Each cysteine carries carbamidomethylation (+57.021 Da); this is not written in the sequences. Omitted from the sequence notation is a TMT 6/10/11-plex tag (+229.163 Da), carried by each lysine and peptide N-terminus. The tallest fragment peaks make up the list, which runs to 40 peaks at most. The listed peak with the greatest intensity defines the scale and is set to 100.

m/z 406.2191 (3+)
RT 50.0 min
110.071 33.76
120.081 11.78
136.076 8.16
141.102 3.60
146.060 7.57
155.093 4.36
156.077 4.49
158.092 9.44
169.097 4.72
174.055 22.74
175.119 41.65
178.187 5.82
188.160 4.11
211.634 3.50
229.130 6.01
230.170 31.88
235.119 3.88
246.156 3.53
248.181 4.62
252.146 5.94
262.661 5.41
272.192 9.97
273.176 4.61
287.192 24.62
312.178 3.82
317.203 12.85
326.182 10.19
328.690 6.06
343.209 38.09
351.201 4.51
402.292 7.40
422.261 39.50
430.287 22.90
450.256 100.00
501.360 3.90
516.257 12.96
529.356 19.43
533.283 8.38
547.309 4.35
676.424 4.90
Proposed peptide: GYPHW[Trp->Kynurenin]PAR (90%)
Modified residues: oxidation to kynurenine on W5
Molecular formula: C54[13C]4H82N15[15N]O13
Precursor error: +0.2 ppm
Share of listed intensity explained: 68%
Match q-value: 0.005
Measured neutral mass: 1215.635 Da
Annotated peaks:
- 450.26: b2
- 175.12: y1
- 422.26: a2
- 343.21: y3
- 110.07: imm. H
- 230.17: cleaved tag
- 287.19: b1
- 516.26: y4-NH3
- 326.18: y3-NH3
- 158.09: y1-NH3
- 533.28: y4
- 136.08: imm. Y
- 229.13: y2-NH3
- 169.10: PA internal
- 547.31: b3
- 235.12: PH internal
- 141.10: PA-CO internal
- 246.16: y2

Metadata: Sample origin: Homo sapiens. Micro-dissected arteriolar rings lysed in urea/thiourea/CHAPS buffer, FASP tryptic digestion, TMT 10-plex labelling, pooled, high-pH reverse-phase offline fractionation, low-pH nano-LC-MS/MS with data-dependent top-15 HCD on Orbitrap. Proteolytic enzyme: trypsin. Setup: Q Exactive, HCD.